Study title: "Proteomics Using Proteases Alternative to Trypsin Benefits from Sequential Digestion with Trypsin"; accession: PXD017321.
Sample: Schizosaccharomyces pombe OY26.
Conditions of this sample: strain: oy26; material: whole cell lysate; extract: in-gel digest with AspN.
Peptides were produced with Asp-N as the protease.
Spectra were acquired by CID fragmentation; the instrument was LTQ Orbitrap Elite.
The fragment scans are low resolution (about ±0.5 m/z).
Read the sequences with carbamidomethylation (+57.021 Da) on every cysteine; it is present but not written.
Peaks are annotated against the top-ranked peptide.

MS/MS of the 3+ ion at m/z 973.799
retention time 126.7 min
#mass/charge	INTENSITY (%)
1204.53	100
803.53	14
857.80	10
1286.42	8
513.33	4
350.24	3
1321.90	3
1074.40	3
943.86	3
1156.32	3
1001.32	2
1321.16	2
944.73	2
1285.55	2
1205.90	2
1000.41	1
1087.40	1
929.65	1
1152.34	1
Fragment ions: y15++ = 943.86, y17++ +FI = 1074.40, y19++ +PY = 1204.53, y19+++ = 803.53, y20+++ +Y = 857.80, y21++ +A = 1321.16, b3 +DYA = 350.24, b4 +Y = 513.33
Best candidate: DYAYPYFINFQCEMFSKVLNLEK
Reliability: probable
Modified residues: only the fixed ones
Chemical formula: C137H195N29O38S2
Calculated mass: 2918.3659 Da
Explained intensity: 84%
Bond coverage: 5 of 22
Species: Schizosaccharomyces pombe
Measured neutral mass: 2918.375 Da
Stretches of unproven order: D1-Y2, P5-Y6, F7-I8, N9-K23